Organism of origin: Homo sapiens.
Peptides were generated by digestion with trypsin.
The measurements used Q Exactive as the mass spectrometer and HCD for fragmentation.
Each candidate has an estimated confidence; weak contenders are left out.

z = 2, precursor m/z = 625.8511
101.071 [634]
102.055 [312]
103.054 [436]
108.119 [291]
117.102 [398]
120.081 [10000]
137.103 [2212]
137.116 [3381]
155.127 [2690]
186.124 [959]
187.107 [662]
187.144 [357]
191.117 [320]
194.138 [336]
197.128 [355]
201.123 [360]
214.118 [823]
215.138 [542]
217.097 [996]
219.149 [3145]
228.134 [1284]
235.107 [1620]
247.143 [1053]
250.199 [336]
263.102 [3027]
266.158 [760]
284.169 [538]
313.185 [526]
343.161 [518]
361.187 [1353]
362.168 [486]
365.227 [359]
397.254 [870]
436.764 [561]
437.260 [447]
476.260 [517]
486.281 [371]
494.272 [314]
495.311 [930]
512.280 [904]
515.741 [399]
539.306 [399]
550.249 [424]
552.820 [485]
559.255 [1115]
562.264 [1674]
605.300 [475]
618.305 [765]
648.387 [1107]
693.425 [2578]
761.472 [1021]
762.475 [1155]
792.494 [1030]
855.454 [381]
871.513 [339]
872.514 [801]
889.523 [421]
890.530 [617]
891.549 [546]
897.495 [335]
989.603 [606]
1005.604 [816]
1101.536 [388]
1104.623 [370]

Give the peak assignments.
155.127 is y1 +K(+8), 284.169 is y2 +E, 397.254 is y3 +L, 512.280 is y4 +D, 648.387 is y5 +K(+8), 761.472 is y6 +L, 889.523 is y7 +Q, 263.102 is b2 +FD, 362.168 is b3 +V, 137.116 is y1-H2O, 266.158 is y2-H2O, 494.272 is y4-H2O, 871.513 is y7-H2O, 872.514 is y7-NH3, 235.107 is a2, 343.161 is DVQ internal, 365.227 is LK(+8)D internal, 101.071 is imm(Q), 102.055 is imm(E), 120.081 is imm(F)

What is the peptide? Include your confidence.
1. FDVQLK(+8)DLEK(+8)	99%